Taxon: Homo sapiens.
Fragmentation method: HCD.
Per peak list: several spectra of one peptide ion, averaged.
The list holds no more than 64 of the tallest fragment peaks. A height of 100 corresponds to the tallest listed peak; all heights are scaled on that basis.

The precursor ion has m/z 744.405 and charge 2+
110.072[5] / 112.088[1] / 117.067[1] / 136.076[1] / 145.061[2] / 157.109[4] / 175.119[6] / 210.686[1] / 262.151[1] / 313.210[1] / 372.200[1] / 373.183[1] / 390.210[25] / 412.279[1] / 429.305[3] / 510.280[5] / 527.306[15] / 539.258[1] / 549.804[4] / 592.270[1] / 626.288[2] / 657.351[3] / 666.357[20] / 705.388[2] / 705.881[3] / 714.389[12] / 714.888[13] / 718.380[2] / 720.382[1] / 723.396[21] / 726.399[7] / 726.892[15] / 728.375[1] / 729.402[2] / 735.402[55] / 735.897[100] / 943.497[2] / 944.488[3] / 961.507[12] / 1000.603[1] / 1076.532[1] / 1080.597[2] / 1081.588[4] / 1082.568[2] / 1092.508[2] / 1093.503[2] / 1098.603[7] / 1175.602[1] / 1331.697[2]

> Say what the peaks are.
735.90 -> precursor-17(2+), 735.40 -> precursor-18(2+), 390.21 -> y3, 666.36 -> y11(2+), 527.31 -> b4, 961.51 -> y8, 1098.60 -> b9, 175.12 -> y1, 510.28 -> b4-17, 549.80 -> b9(2+), 157.11 -> y1-18, 657.35 -> b11(2+), 944.49 -> y8-17, 943.50 -> y8-18, 1331.70 -> y11, 1080.60 -> b9-18, 1175.60 -> y10, 373.18 -> y3-17, 1076.53 -> y9, 372.20 -> y3-18, 313.21 -> b2, 412.28 -> b3, 112.09 -> imm R-17, 592.27 -> y5, 262.15 -> y2

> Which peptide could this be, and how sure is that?
RRVDQLKSDQSR [very high, 99%]